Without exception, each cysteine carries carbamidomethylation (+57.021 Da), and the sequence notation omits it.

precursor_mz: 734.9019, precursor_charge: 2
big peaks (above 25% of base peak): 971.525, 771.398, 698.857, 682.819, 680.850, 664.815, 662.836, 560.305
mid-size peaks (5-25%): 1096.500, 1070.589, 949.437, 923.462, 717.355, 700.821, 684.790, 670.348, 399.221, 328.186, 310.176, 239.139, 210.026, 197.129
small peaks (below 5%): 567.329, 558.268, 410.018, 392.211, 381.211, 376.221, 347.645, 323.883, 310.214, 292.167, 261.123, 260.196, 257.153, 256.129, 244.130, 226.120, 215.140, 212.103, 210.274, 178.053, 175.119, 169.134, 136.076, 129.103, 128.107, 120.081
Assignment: [+42.0106]-LTAAVSLPNPASSAK (likely)
Neutral mass: 1467.789 Da
Ion assignments: y8 = 771.398, y10 = 971.525, y6 = 560.305, b4 = 399.221, b3-H2O = 310.176, y11 = 1070.589, b3 = 328.186, b2-H2O = 239.139, a1 = 128.107, y1-H2O = 129.103, b4-H2O = 381.211, y4 = 392.211, internal-PAS = 256.129, internal-TAA = 244.130, b2 = 257.153, internal-TAA-H2O = 226.120

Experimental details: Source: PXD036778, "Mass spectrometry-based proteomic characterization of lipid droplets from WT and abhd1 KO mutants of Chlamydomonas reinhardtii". The sample originates from Chlamydomonas reinhardtii. Lipid droplets were isolated from nitrogen-starved Chlamydomonas reinhardtii wild type and two abhd1 insertional knockout mutants. Label-free proteomics compares the LD protein composition between the mutants and wild type, with three replicates each. Experimental condition: material: isolated lipid droplets; treatment: nitrogen starvation; genotype: wild type. Protease for the digest: trypsin. Mass spectrometer used: Q Exactive HF.